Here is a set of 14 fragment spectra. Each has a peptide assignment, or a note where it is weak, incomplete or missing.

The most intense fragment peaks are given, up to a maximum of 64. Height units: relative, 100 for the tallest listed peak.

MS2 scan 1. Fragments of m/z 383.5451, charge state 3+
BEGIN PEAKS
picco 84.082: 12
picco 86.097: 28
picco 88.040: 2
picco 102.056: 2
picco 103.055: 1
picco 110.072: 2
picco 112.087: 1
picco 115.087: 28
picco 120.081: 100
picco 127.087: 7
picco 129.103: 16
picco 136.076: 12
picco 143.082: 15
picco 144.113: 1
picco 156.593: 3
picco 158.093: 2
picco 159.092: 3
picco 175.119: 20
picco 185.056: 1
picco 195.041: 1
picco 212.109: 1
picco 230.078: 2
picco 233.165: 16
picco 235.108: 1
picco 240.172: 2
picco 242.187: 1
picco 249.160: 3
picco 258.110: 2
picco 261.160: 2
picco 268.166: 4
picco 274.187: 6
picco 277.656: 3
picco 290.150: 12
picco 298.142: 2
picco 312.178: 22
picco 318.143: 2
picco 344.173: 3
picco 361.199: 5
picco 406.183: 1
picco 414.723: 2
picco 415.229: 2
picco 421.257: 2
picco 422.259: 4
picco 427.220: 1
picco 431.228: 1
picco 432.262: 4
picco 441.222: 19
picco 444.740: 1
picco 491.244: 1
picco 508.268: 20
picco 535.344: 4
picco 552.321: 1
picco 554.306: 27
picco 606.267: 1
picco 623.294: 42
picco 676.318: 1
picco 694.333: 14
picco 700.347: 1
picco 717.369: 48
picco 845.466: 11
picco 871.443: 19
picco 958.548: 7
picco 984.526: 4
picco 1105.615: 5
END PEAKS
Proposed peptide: FLK[Carbamyl]YLEHR
P(correct): 80%
Alternative assignments: [Carbamyl]-FLKYLEHR 10%
The fragments leave the site open.
Peaks accounted for for the leading candidate:
imm F 120.081
y5 717.369
imm L/I 86.097
y4 554.306
y2 312.178
y1 175.119
y6-NH3 871.443
y3 441.222
a2 233.165
imm Y 136.076
y7-NH3 984.526
b3 432.262
y4²⁺ 277.656
y2²⁺ 156.593
imm E 102.056
b2 261.160
y1-NH3 158.093
imm H 110.072
y3-H2O²⁺ 212.109
y5-NH3 700.347
imm R-NH3 112.087
y6²⁺ 444.740

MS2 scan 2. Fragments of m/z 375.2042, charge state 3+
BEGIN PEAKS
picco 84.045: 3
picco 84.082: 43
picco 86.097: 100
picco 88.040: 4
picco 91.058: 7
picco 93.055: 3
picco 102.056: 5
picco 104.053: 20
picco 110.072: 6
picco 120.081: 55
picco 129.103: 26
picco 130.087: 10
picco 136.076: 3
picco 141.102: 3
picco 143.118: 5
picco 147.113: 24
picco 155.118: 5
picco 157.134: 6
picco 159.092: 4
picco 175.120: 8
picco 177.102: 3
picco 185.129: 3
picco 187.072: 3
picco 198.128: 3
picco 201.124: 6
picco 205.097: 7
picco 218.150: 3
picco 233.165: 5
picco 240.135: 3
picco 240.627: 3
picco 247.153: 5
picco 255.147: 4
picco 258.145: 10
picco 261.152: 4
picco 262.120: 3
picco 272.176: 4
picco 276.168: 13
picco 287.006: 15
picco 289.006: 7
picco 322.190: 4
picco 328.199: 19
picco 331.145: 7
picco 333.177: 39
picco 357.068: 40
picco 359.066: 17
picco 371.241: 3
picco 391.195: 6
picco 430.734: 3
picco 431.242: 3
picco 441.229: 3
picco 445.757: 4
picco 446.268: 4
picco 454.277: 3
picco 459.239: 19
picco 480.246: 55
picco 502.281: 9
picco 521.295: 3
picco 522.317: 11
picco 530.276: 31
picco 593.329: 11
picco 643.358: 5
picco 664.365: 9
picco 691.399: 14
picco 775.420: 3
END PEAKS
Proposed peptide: KAGAMALFGEK via the M+1 peak
P(correct): 99%
Mods: none | Molecular formula: C50H83N13O14S | Theoretical neutral mass: 1121.5903 Da | Intensity explained: 69% | Order not shown by the fragments: K1-A4, G9-E10
Peaks accounted for:
imm L/I 86.097
imm F 120.081
y4 480.246
imm K-NH3 84.082
y3 333.177
b6 530.276
y1-H2O 129.103
y1 147.113
imm M 104.053
b5 459.239
b4 328.199
y5 593.329
y1-NH3 130.087
y2-H2O 258.145
y6 664.365
a6 502.281
internal AGAM 331.145
internal FG 205.097
internal AL-CO 157.134
imm E 102.056
b7 643.358
internal FG-CO 177.102
imm E-H2O 84.045
b3-NH3 240.135
y4²⁺ 240.627
a5 431.242
internal GE 187.072
internal AL 185.129
b5-H2O 441.229

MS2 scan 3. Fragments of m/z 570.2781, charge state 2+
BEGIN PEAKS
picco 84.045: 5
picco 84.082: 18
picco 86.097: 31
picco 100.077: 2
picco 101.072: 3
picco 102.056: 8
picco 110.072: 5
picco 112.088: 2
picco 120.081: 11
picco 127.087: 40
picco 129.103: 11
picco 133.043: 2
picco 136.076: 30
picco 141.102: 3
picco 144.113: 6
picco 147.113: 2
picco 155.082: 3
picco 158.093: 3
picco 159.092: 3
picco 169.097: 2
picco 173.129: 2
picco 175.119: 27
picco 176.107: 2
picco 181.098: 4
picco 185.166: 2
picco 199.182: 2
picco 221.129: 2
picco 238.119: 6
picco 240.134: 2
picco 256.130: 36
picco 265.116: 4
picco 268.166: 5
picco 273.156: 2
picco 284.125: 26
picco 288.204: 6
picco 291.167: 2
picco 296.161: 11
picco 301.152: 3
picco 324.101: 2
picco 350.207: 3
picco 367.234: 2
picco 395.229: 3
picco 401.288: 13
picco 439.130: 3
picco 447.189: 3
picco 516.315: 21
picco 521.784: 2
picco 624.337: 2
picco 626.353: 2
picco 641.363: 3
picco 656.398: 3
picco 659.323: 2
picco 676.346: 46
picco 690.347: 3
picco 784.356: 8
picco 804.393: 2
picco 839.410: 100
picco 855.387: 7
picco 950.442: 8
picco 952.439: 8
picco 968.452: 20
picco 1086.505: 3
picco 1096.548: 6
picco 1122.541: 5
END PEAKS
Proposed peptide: K[Carbamyl]EYC[Carbamidomethyl]DLLR
P(correct): 80%
Alternative assignments: [Carbamyl]-KEYC[Carbamidomethyl]DLLR 10%
The fragments leave the site open.
Peaks accounted for for the leading candidate:
y6 839.410
y5 676.346
imm L/I 86.097
imm Y 136.076
y1 175.119
b2-NH3 284.125
y4 516.315
y7 968.452
y3 401.288
y7-H2O 950.442
imm E 102.056
a1 144.113
y2 288.204
imm E-H2O 84.045
y1-NH3 158.093
b2 301.152
b3-NH3 447.189
internal YC[Carbamidomethyl]D 439.130
internal YC[Carbamidomethyl] 324.101
imm C(cam) 133.043
a2 273.156
imm R-NH3 112.088
y5-NH3 659.323

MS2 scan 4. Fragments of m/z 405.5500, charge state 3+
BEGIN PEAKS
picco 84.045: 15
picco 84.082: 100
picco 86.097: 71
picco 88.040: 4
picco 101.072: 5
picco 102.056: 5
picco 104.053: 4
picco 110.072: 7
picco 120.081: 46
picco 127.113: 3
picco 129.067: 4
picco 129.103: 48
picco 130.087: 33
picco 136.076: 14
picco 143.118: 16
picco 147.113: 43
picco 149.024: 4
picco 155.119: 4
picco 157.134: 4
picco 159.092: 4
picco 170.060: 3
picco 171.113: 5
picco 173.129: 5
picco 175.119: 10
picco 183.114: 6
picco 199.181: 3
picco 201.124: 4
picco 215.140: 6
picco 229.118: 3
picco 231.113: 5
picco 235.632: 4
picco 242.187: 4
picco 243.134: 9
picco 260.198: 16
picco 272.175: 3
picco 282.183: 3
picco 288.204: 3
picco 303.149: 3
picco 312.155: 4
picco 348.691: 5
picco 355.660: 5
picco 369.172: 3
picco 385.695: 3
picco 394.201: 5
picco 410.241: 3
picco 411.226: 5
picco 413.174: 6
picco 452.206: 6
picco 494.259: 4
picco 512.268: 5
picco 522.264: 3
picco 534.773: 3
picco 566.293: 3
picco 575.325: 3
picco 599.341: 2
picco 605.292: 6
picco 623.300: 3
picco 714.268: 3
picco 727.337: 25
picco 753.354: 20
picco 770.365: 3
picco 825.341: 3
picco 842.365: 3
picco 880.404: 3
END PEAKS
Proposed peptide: KAVEFQDILK, carrying an aluminium ion in place of three protons (+23.958 Da) at an undetermined site
P(correct): 90%
Peaks accounted for:
imm K-NH3 84.082
imm L/I 86.097
y1-H2O 129.103
imm F 120.081
y1 147.113
y1-NH3 130.087
y2 260.198
internal AV-CO 143.118
imm E-H2O 84.045
b7-NH3²⁺ 413.174
b2-NH3 183.114
internal AV 171.113
imm Q 101.072
imm E 102.056
y4 512.268
y6²⁺ 394.201
b4-NH3 411.226
internal VE-CO 201.124
y5-NH3²⁺ 312.155
y4-H2O 494.259
y2-H2O 242.187
b7-NH3 825.341
b9²⁺ 534.773
b3-NH3 282.183
y6-NH3 770.365
b5 575.325
b7 842.365
b4-H2O 410.241
internal VE 229.118
y5-NH3 623.300

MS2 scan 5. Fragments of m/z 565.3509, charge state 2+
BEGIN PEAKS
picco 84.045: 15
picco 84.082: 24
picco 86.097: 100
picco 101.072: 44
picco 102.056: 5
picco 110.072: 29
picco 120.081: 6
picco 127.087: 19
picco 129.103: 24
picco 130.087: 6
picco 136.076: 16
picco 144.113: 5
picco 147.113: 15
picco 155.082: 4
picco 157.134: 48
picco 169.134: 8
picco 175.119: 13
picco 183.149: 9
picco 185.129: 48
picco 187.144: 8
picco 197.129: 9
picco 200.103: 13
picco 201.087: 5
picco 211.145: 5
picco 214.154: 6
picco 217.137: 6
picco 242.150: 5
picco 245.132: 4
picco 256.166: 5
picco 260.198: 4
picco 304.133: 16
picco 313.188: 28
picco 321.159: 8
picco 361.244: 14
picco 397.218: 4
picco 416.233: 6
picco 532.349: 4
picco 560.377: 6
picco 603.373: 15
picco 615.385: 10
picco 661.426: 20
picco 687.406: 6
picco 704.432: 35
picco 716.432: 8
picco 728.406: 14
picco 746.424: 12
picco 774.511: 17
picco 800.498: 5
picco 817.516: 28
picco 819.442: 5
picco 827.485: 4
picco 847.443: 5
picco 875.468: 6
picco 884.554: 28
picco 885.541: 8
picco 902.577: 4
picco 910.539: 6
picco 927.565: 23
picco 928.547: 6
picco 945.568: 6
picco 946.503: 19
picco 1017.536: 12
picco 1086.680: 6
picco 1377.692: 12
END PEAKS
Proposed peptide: LAQLTAK[Carbamyl]TLK
P(correct): 90%
Mods: carbamylation on K7 | Molecular formula: C50H92N14O15 | Theoretical neutral mass: 1128.6867 Da | Intensity explained: 55% | Order not shown by the fragments: L1-A2, T5-A6
Peaks accounted for:
imm L/I 86.097
b2 185.129
a2 157.134
imm Q 101.072
y6 704.432
b3 313.188
y7 817.516
imm K-NH3 84.082
y1-H2O 129.103
y8-H2O 927.565
y1 147.113
imm Q-NH3 84.045
y3 361.244
internal AQ 200.103
y8 945.568
y1-NH3 130.087
y6-NH3 687.406
y8-NH3 928.547
internal QL-CO 214.154
internal QL 242.150
y4 532.349
y2 260.198

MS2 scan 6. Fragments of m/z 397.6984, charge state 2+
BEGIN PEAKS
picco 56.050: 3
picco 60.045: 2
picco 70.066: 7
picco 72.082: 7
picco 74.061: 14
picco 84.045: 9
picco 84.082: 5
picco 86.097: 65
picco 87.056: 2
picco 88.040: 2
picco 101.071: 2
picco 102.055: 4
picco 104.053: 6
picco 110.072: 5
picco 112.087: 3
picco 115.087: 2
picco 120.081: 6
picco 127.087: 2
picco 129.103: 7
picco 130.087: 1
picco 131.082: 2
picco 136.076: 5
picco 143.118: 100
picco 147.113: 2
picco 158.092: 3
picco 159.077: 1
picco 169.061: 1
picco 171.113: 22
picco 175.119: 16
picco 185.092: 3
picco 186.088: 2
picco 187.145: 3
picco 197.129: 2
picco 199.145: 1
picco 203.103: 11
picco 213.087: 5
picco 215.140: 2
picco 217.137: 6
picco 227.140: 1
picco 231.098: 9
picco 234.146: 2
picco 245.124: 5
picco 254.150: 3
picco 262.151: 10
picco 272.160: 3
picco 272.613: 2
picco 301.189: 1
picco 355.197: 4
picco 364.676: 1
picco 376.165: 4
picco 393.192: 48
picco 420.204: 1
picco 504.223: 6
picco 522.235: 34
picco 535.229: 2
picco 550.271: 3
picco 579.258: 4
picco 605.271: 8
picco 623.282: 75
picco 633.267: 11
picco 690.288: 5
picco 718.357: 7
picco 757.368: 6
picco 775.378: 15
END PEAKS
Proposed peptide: GLTEMSR via the M+1 peak
P(correct): 50%
Alternative assignments: GITEMSR via the M+1 peak 50%
The I/L forms fit the peaks equally well.
Peaks accounted for for the leading candidate:
a2 143.118
y5 623.282
imm L/I 86.097
y3 393.192
y4 522.235
b2 171.113
y1 175.119
imm T 74.061
internal TE-CO 203.103
y2 262.151
imm E-H2O 84.045
internal TE 231.098
y5-H2O 605.271
y6-H2O 718.357
imm M 104.053
y4-H2O 504.223
internal TE-H2O 213.087
y2-NH3 245.124
y3-NH3 376.165
imm E 102.055
y1-NH3 158.092
b3-H2O 254.150
imm R-NH3 112.087
b3 272.160
internal LT-CO 187.145
imm S 60.045
internal LT 215.140
internal LT-H2O 197.129

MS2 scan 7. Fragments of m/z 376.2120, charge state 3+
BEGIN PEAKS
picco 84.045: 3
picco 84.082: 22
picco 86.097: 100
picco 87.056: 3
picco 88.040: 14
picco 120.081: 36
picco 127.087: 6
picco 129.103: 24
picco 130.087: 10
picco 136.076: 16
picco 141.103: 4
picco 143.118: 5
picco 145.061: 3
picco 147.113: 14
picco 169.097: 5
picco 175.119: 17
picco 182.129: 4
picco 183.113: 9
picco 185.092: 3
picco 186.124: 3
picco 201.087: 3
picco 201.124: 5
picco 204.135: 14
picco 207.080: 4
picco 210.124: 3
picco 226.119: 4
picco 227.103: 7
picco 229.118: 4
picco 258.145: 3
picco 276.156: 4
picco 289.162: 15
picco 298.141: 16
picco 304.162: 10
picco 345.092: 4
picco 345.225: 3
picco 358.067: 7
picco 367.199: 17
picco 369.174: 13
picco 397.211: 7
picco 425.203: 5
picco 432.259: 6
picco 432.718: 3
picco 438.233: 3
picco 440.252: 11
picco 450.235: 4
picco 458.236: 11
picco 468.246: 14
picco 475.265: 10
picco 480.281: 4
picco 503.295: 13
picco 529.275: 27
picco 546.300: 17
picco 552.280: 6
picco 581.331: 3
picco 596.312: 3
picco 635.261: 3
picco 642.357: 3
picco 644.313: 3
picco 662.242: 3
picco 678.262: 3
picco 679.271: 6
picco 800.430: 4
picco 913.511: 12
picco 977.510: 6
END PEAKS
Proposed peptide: APEAVIAK[Carbamyl]ER
P(correct): 90%
Mods: carbamylation on K8 | Molecular formula: C48H83N15O16 | Theoretical neutral mass: 1125.6142 Da | Intensity explained: 46% | Order not shown by the fragments: A1-P2
Peaks accounted for:
imm L/I 86.097
y4-NH3 529.275
y1 175.119
y4 546.300
b3 298.141
b5 468.246
b4 369.174
y3-NH3 458.236
a5 440.252
y2 304.162
y3 475.265
internal PEAV 397.211
internal PE 227.103
b2 169.097
b5-H2O 450.235
a2 141.103
imm E-H2O 84.045
y5-NH3 642.357
internal EA 201.087
b6 581.331

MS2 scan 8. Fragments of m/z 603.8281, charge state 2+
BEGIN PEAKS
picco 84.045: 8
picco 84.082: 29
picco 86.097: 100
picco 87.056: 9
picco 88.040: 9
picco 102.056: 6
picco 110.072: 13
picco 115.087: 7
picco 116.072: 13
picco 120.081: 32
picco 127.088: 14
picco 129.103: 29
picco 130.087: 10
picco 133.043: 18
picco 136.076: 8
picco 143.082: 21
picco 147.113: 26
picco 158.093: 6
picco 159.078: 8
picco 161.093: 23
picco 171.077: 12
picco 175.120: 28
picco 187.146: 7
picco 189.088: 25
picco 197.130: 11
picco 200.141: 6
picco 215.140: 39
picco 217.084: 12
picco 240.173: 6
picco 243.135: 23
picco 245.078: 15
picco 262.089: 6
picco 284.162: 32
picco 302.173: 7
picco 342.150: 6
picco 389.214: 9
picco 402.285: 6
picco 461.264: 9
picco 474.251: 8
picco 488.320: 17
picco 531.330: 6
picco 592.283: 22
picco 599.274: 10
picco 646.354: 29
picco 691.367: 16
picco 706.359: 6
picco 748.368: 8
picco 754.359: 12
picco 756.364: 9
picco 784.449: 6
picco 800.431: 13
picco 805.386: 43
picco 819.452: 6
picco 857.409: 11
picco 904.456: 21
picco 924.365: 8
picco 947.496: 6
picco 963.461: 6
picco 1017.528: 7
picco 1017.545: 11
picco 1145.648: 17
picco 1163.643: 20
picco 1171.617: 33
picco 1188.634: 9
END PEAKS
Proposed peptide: ELFK[Carbamyl]DEVRK
P(correct): 80%
Peaks accounted for:
imm L/I 86.097
b6 805.386
a2 215.140
imm F 120.081
y5 646.354
imm K-NH3 84.082
y1-H2O 129.103
y1 147.113
b2 243.135
b7 904.456
y6-NH3 800.431
y1-NH3 130.087
imm D 88.040
y7-NH3²⁺ 474.251
imm E-H2O 84.045
y4 531.330
y7-NH3 947.496
a1 102.056
y3 402.285

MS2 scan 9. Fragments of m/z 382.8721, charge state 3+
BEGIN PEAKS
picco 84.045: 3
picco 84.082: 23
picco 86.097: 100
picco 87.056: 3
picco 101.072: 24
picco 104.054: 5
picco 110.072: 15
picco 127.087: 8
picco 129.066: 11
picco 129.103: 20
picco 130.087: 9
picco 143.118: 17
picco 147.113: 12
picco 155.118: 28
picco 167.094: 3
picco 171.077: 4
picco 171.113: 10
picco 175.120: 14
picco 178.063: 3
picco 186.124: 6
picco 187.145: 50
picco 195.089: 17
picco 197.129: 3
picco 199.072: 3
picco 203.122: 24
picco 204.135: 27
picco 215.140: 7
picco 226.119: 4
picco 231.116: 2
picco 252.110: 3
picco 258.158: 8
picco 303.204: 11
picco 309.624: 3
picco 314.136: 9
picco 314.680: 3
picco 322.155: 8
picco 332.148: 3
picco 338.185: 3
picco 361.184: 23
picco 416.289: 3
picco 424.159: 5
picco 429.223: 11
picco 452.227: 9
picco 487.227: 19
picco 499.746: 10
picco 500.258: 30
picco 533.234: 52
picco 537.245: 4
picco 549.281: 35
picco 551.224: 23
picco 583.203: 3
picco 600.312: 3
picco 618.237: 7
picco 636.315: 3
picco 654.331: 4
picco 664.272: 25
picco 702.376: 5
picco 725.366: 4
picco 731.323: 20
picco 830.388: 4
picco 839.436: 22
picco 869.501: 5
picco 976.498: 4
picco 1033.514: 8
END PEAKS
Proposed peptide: IGHHNGDIVGK
P(correct): 85%
Alternative assignments: IGHHNGDLVGK 15%
The I/L forms fit the peaks equally well.
Mods: none | Molecular formula: C49H79N17O15 | Theoretical neutral mass: 1145.5942 Da | Intensity explained: 38% | Order not shown by the fragments: N5-D7
Peaks accounted for for the leading candidate:
imm L/I 86.097
y2 204.135
imm K-NH3 84.082
y8 839.436
b7 731.323
y1-H2O 129.103
a2 143.118
imm H 110.072
y1 147.113
y3 303.204
b2 171.113
y1-NH3 130.087
y10 1033.514
y2-H2O 186.124
internal HNGD 424.159
y7 702.376
y9 976.498
y4 416.289
imm N 87.056
internal GHH 332.148

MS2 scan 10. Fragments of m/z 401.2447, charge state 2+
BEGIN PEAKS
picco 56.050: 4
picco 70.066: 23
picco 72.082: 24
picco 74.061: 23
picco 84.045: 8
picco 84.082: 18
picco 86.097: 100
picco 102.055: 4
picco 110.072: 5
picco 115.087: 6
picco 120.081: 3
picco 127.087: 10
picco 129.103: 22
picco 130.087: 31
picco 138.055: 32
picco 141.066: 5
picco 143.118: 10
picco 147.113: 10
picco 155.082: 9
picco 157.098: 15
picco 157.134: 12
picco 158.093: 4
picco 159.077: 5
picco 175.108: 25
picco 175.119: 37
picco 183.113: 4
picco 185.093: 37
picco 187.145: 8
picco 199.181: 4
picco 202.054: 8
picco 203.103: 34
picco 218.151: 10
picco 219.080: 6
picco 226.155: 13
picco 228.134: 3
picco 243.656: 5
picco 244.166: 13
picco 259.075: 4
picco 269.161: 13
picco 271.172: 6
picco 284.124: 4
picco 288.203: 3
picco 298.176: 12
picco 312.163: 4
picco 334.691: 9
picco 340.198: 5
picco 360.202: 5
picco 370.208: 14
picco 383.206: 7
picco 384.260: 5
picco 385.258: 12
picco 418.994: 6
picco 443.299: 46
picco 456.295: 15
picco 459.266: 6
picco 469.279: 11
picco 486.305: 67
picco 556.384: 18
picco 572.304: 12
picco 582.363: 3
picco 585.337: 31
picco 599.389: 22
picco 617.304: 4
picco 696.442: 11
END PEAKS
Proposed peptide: TTLPK[Carbamyl]AK
P(correct): 90%
Mods: carbamylation on K5 | Molecular formula: C35H64N10O11 | Theoretical neutral mass: 800.4756 Da | Intensity explained: 50% | Order not shown by the fragments: P4-K5
Peaks accounted for:
imm L/I 86.097
y4 486.305
b2-H2O 185.093
b2 203.103
y1-NH3 130.087
a2 175.108
imm P 70.066
a1 74.061
y1-H2O 129.103
y5 599.389
imm K-NH3 84.082
internal PK[Carbamyl] 269.161
b3-H2O 298.176
y4-NH3 469.279
y1 147.113
y2 218.151
internal PK[Carbamyl]A 340.198
y4²⁺ 243.656
y5-NH3 582.363

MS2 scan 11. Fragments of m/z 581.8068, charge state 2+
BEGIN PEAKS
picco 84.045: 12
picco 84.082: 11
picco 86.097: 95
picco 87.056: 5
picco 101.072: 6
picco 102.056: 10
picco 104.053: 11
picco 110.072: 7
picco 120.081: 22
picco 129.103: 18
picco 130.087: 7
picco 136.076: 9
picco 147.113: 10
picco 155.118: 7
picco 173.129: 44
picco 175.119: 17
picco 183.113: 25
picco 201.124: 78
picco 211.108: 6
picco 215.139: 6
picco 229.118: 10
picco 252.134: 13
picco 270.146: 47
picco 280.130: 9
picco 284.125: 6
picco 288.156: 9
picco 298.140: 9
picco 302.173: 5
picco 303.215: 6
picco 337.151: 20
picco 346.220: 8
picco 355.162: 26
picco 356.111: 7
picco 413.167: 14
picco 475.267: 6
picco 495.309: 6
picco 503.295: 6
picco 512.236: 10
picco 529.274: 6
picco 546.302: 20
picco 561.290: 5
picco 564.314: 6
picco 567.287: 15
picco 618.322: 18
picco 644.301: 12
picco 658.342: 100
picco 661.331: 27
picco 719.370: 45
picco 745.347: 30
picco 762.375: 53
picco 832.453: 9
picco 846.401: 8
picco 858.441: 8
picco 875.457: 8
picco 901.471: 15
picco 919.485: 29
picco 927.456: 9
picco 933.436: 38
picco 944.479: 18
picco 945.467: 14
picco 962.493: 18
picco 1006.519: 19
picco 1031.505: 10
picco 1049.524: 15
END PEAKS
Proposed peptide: LSSLTDAEK[Carbamyl]R
P(correct): 90%
Mods: carbamylation on K9 | Molecular formula: C47H83N15O19 | Theoretical neutral mass: 1161.5990 Da | Intensity explained: 51% | Order not shown by the fragments: none
Peaks accounted for:
imm L/I 86.097
b2 201.124
y6 762.375
b3-H2O 270.146
a2 173.129
y6-NH3 745.347
y5 661.331
b2-H2O 183.113
y4 546.302
y8 962.493
y8-H2O 944.479
y1 175.119
y9 1049.524
y8-NH3 945.467
y5-NH3 644.301
imm E-H2O 84.045
y9-H2O 1031.505
imm E 102.056
b3 288.156
y7 875.457
y2 346.220
y7-NH3 858.441
y4-NH3 529.274
y3 475.267
internal LT 215.139
internal SLT 302.173

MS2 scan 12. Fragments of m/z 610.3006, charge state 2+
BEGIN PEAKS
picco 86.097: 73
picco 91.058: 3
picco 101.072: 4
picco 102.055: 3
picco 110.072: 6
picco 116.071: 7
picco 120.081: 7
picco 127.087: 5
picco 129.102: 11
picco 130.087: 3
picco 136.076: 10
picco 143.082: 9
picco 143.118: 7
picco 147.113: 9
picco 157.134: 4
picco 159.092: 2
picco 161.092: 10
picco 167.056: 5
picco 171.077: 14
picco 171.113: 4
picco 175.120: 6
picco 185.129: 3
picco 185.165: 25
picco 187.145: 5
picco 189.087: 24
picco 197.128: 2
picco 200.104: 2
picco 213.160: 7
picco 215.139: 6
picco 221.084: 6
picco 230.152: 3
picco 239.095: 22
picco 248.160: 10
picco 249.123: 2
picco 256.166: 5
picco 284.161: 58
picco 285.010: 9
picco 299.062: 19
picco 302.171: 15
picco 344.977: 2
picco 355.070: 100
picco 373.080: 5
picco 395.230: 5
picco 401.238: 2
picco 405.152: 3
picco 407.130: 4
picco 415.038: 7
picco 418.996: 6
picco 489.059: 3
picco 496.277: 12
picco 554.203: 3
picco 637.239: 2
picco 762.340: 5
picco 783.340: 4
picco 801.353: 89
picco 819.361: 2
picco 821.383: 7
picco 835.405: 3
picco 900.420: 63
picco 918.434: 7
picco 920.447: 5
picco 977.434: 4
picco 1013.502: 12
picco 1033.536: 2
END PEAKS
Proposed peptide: TSIPWE[Dehydrated]WYR
P(correct): 50%
Peaks accounted for:
imm L/I 86.097
y6-H2O 900.420
b3-H2O 284.161
b2 189.087
b3 302.171
b2-H2O 171.077
y7-H2O 1013.502
imm Y 136.076
a2 161.092
y5 821.383
y6 918.434
y1 175.120
imm W 159.092

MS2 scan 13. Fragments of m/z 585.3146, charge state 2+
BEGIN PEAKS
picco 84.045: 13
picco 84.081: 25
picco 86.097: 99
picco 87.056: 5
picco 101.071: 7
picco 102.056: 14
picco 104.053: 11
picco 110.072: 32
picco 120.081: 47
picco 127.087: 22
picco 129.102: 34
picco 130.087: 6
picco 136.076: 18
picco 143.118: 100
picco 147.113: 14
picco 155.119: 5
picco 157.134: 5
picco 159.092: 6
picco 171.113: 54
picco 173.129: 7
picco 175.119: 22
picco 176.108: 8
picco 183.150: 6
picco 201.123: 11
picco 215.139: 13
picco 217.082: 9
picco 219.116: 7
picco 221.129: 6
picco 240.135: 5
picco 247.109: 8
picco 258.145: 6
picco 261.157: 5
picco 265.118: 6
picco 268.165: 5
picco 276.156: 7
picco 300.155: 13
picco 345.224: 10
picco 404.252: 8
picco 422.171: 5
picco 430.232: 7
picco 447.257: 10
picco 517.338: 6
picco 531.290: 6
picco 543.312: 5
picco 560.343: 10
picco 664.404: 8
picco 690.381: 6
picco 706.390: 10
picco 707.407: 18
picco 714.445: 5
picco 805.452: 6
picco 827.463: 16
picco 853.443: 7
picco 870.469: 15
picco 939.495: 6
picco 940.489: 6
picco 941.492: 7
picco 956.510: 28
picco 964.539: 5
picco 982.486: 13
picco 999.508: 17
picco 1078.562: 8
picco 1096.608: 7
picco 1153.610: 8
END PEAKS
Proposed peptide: AVEYFLK[Carbamyl]EK
P(correct): 90%
Mods: carbamylation on K7 | Molecular formula: C55H84N12O16 | Theoretical neutral mass: 1168.6128 Da | Intensity explained: 61% | Order not shown by the fragments: A1-V2
Peaks accounted for:
a2 143.118
imm L/I 86.097
b2 171.113
imm F 120.081
y1-H2O 129.102
imm K-NH3 84.081
imm Y 136.076
y5 707.407
y7 999.508
y6 870.469
imm E 102.056
y1 147.113
imm E-H2O 84.045
y7-NH3 982.486
b3 300.155
y3 447.257
y4 560.343
y2 276.156
y6-NH3 853.443
y3-NH3 430.232
y1-NH3 130.087
y2-H2O 258.145
y5-NH3 690.381
internal FL 261.157
y4-NH3 543.312

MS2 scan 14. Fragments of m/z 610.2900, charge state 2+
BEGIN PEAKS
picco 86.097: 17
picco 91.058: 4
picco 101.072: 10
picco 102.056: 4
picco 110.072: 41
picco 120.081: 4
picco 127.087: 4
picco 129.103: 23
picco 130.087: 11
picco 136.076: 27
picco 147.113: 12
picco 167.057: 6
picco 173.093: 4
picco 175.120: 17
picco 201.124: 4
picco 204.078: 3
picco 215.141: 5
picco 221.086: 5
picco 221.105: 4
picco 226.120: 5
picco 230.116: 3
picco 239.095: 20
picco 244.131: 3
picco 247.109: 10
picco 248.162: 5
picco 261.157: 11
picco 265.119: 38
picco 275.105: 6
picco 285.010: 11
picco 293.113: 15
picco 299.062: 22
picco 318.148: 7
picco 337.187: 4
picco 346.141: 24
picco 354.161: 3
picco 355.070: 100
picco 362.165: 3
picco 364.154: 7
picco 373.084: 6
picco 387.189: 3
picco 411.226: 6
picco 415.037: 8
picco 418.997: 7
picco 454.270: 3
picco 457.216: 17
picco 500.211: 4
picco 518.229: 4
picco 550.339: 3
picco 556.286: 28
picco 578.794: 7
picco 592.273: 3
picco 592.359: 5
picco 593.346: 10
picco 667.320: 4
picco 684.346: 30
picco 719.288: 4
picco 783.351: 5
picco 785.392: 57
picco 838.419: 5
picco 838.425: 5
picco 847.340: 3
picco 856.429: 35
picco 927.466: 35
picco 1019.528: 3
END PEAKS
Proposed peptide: EYAATQVD[Dehydrated]GQR
P(correct): 85%
Mods: dehydration on D8 | Molecular formula: C51H78N16O19 | Theoretical neutral mass: 1218.5629 Da | Intensity explained: 47% | Order not shown by the fragments: E1-Y2, D8-Q10
Peaks accounted for:
y7 785.392
a2 265.119
y8 856.429
y9 927.466
y6 684.346
y5 556.286
imm Y 136.076
b3-H2O 346.141
y1 175.120
y4 457.216
b2 293.113
imm Q 101.072
b3 364.154
b2-H2O 275.105
y8-H2O 838.419
internal AAT-H2O 226.120
y6-NH3 667.320
b5-H2O 518.229
internal AT 173.093
a1 102.056
internal TQ 230.116
internal AAT 244.131

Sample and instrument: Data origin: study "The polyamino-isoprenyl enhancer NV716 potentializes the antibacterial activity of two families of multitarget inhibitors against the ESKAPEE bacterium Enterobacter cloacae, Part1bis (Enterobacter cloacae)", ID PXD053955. The sample originates from Enterobacter cloacae. Digestion protease: trypsin. MS instrument: Q Exactive Plus. Fragment peaks have been charge-reduced to 1+ wherever their charge could be determined.